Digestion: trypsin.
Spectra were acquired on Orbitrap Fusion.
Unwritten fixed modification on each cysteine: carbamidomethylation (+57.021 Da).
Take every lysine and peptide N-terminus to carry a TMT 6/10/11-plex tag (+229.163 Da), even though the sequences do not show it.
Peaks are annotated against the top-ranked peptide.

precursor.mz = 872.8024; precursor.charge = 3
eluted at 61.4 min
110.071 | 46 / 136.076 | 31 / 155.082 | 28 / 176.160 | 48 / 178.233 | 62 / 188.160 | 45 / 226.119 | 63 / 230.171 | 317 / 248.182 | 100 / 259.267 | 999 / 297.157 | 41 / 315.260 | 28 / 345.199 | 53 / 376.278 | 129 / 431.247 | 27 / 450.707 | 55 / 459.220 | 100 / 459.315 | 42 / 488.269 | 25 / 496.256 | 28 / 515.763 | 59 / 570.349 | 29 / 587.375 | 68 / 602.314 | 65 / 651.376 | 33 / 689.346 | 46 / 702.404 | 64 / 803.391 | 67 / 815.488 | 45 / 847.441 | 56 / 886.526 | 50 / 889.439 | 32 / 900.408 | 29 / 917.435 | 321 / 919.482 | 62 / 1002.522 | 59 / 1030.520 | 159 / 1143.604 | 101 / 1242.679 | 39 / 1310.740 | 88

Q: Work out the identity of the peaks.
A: {"y1 +K": 376.278, "y3 +QM(+15.99)": 651.376, "b2 +NS": 431.247, "b3 +G": 488.269, "b4 +N": 602.314, "b5 +S": 689.346, "b6 +N": 803.391, "b7 +N": 917.435, "b8 +L": 1030.520, "b9 +L": 1143.604, "b10 +V": 1242.679, "y2-CH4SO": 459.315, "y3-CH4SO": 587.375, "y4-CH4SO": 702.404, "y5-CH4SO": 815.488, "y6-CH4SO": 886.526, "y11-CH4SO": 1310.740, "b7-NH3": 900.408, "a7": 889.439, "a8": 1002.522, "internal PGA": 226.119, "internal PGAA": 297.157, "internal PGAAQA": 496.256, "cleaved tag": 230.171}

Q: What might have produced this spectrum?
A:
* NSGNSNNLLVPGAAQAIDQM(+15.99)K: confident

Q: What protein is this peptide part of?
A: Small, acid-soluble spore protein A (sspA, P04831), residues 5 to 25.